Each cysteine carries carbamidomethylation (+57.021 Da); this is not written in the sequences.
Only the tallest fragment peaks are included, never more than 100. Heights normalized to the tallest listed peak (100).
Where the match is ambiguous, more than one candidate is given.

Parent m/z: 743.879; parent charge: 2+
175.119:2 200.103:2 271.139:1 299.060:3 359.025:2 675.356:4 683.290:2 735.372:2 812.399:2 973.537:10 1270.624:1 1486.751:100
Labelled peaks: 175.12 y1 | 675.36 y6 | 973.54 y9 | 200.10 b2 | 271.14 b3 | 812.40 b8 | 1270.62 y12-17 | 1486.75 prec
Putative IDs:
#1 AQAQDAARPGFQAR (strong)
Molecular formula: C62H99N23O20
Monoisotopic mass: 1485.7437 Da
Taxon: Trichoplusia ni
Observed mass: 1485.743 Da
Order taken from the database: A1-Q2, Q4-D5, A6-R8, P9-A13

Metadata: Organisms in this study: Spodoptera frugiperda and Trichoplusia ni. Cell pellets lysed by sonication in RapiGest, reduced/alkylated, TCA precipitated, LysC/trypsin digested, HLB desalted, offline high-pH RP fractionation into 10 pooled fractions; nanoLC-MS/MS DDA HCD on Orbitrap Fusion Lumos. Experimental condition: strain: High Five; material: cells; extract: tryptic peptides, high pH reversed-phase prefractionated; method: MaxQuant Andromeda peak list, HCD FTMS. Proteins were subjected to digestion with trypsin. Multiply charged fragments may be listed at their singly charged m/z, since the data were charge-deconvoluted.